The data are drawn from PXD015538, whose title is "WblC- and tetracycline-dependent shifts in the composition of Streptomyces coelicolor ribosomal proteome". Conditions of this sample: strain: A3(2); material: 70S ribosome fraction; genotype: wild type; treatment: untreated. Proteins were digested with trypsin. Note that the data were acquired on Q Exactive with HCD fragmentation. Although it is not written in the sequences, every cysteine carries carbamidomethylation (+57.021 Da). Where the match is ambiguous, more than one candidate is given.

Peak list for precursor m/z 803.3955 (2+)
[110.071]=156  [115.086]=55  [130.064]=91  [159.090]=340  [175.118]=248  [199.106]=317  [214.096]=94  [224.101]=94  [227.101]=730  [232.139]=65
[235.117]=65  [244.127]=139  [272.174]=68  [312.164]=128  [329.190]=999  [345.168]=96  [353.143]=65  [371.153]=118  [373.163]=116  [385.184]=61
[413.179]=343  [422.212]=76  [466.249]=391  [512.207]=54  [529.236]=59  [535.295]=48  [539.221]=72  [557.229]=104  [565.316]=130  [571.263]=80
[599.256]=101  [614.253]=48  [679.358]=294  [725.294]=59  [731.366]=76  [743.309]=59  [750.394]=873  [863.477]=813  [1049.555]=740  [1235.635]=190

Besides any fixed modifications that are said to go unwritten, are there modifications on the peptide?
No, there is none to report.

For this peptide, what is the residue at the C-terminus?
Arginine, written R.

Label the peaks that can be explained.
175.118 y1 +R
232.139 y2 +G
329.190 y3 +P
466.249 y4 +H
565.316 y5 +V
679.358 y6 +N
750.394 y7 +A
863.477 y8 +I
1049.555 y9 +W
1235.635 y10 +W
731.366 y12^2 +PE
371.153 b4
557.229 b5 +W
743.309 b6 +W
312.164 y3-NH3
224.101 b3-H2O
353.143 b4-H2O
539.221 b5-H2O
725.294 b6-H2O
529.236 a5
199.106 internal PE-CO
227.101 internal PE
235.117 internal HP
345.168 internal WW-CO
373.163 internal WW
413.179 internal PEW
422.212 internal ANVH
599.256 internal PEWW
110.071 imm. H
159.090 imm. W

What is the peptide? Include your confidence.
GSPEWWIANVHPGR - confident, 99%

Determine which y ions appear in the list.
y1, y2, y3, y4, y5, y6, y7, y8, y9, y10 and y12.